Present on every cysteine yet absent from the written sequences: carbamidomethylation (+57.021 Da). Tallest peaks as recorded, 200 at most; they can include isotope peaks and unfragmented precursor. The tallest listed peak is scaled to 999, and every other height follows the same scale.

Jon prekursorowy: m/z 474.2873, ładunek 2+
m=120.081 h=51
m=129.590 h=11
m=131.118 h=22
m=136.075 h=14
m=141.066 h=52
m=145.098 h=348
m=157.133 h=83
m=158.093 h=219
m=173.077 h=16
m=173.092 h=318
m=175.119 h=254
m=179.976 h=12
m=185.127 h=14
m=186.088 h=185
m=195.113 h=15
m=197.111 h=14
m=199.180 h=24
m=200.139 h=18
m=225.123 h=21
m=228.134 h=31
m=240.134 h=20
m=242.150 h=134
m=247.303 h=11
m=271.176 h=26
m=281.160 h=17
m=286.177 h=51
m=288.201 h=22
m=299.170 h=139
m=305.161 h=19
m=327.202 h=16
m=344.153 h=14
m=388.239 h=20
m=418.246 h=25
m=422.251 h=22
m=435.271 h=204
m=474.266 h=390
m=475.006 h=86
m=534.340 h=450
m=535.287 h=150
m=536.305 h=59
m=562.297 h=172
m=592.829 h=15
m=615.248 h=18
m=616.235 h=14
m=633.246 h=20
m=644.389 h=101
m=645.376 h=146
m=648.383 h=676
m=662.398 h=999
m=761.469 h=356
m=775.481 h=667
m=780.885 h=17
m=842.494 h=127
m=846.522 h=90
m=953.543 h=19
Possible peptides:
- TAIQVFLR (99%)
Mods: none
Molecular formula: C44H74N12O11
Error: +0.0 ppm
Intensity explained: 59%
Organism: Trichoplusia ni
Observed mass: 946.560 Da
Marked peaks: y1 at 175.12, y2 at 288.20, y3 at 435.27, y4 at 534.34, y5 at 662.40, y6 at 775.48, y6^2 at 388.24, y7 at 846.52, b2 at 173.09, b3 at 286.18, y1-NH3 at 158.09, y2-NH3 at 271.18, y3-NH3 at 418.25, y5-NH3 at 645.38, a2 at 145.10, internal-AI-CO at 157.13, internal-AI at 185.13, internal-QV-CO at 200.14, internal-QV at 228.13, internal-IQ at 242.15, imm. F at 120.08

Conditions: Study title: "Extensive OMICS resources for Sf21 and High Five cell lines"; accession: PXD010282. Species listed for the study: Spodoptera frugiperda and Trichoplusia ni. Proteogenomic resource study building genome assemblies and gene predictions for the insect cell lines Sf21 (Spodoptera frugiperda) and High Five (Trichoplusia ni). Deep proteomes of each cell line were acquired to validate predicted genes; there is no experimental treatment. Enzyme used for proteolysis: trypsin. Multiply charged fragments may be listed at their singly charged m/z, since the data were charge-deconvoluted.